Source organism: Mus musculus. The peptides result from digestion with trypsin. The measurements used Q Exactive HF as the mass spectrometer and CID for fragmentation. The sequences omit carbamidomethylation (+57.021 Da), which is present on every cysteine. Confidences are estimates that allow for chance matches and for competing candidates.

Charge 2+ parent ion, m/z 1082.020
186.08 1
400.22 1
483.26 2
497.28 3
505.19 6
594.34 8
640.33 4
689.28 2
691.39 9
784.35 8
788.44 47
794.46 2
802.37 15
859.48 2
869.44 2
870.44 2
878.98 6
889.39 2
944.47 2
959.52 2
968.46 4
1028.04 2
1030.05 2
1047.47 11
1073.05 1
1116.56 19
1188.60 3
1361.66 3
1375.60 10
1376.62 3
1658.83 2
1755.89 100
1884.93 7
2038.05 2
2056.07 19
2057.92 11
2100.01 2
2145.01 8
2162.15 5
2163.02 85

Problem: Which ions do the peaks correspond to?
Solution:
1755.89 y17+
2163.02 precursor+
788.44 y7+
1116.56 y10+
802.37 b7+
1047.47 b10+
1375.60 b13+
691.39 y6+
594.34 y5+
784.35 b7-H2O+
1884.93 y18+
505.19 b4+
1361.66 y13+
497.28 y4+
859.48 y8+
889.39 b8+
1658.83 y16+
689.28 b6+
869.44 y17-H2O++
400.22 y3+

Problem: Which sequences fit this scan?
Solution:
1) DYEPPSLSSAPCAPPPPPQR - 99%

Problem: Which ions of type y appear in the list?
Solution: y3, y4, y5, y6, y7, y8, y10, y13, y16, y17 and y18.

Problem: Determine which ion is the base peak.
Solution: m/z 1755.89, ion y17+, the last 17 residues (PPSLSSAPCAPPPPPQR), charge 1+.

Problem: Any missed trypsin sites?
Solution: None present.